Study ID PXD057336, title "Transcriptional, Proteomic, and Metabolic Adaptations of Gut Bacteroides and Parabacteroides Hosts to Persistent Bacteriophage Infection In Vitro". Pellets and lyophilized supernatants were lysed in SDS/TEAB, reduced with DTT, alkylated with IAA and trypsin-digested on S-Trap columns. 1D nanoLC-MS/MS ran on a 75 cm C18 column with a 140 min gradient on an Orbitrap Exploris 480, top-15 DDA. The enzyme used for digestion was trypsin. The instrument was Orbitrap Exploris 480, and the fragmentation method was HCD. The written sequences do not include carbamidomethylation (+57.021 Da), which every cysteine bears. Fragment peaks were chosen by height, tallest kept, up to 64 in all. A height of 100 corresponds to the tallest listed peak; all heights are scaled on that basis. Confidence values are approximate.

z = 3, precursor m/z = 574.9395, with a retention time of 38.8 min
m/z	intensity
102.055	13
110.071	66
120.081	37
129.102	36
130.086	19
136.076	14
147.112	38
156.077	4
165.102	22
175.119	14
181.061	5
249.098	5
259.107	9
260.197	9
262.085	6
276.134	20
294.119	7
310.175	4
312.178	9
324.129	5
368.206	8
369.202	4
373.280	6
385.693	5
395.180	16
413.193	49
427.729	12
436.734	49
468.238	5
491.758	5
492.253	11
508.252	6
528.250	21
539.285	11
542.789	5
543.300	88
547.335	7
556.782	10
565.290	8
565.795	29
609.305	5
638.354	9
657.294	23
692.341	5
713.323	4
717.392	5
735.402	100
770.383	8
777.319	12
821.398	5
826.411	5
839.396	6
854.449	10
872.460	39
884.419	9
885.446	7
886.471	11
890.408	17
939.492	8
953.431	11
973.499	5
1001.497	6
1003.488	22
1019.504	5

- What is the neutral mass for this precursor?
  Taking the proton mass 1.00728 off the m/z and then multiplying by 3 gives 1721.797 Da.

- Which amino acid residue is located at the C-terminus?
  Arginine [R].

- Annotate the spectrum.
  175.119 y1, 312.178 y2, 528.250 y4, 657.294 y5, 770.383 y6, 385.693 y6²⁺, 884.419 y7, 324.129 b3, 508.252 b5, 609.305 b6, 839.396 b8, 953.431 b9, 692.341 b7-H2O, 102.055 E immonium, 110.071 H immonium

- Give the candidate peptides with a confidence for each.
  ADHALTTENLESEHR (prob. 99%)
Likely also present: FQHPVAGTYK (2+, m/z 574.30): 147.112 y1, 276.134 b2, 310.175 y2, 413.193 b3, 539.285 y5, 638.354 y6, 735.402 y7, 872.460 y8